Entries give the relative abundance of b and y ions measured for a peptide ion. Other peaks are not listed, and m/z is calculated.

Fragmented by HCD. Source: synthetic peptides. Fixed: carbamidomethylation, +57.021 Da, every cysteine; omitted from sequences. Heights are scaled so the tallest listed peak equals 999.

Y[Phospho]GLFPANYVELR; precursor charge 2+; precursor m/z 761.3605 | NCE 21
175.119 (20) y(1)
288.203 (20) y(2)
301.058 (20) b(2)
414.142 (390) b(3)
417.246 (50) y(3)
481.259 (60) y(8)^2
516.314 (20) y(4)
554.793 (240) y(9)^2
561.211 (280) b(4)
611.335 (20) y(10)^2
658.264 (20) b(5)
679.377 (20) y(5)
729.301 (20) b(6)
793.420 (30) y(6)
864.457 (20) y(7)
961.510 (999) y(8)
1006.407 (20) b(8)
1105.475 (20) b(9)
1108.579 (90) y(9)
1347.602 (20) b(11)

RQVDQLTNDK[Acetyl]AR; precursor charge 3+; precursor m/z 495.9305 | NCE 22
175.119 (50) y(1)
246.156 (70) y(2)
250.135 (20) b(4)^2
266.148 (10) y(4)^2
285.167 (30) b(2)
314.164 (230) b(5)^2
323.169 (160) y(5)^2
370.706 (200) b(6)^2
373.693 (350) y(6)^2
384.235 (70) b(3)
416.262 (150) y(3)
421.230 (549) b(7)^2
430.235 (90) y(7)^2
478.251 (70) b(8)^2
499.262 (190) b(4)
531.289 (300) y(4)
535.765 (30) b(9)^2
627.321 (999) b(5)
645.331 (969) y(5)
740.405 (500) b(6)
746.379 (809) y(6)
841.453 (100) b(7)
859.463 (90) y(7)

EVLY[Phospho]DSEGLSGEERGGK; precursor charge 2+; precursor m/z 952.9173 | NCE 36
229.118 (609) b(2)
342.202 (70) b(3)
417.257 (110) y(4)
546.299 (310) y(5)
603.291 (90) y(12)^2
732.363 (370) y(7)
819.396 (929) y(8)
888.396 (80) y(16)^2
932.480 (210) y(9)
989.501 (999) y(10)
1118.544 (360) y(11)
1205.576 (539) y(12)
1320.603 (360) y(13)

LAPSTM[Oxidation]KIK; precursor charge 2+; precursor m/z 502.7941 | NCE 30
147.113 (130) y(1)
185.128 (100) b(2)
373.199 (190) b(7)^2
410.733 (979) y(7)^2
429.741 (240) b(8)^2
446.252 (30) y(8)^2
617.296 (90) b(6)
636.375 (30) y(5)
723.407 (70) y(6)
745.391 (999) b(7)
820.460 (290) y(7)
858.475 (120) b(8)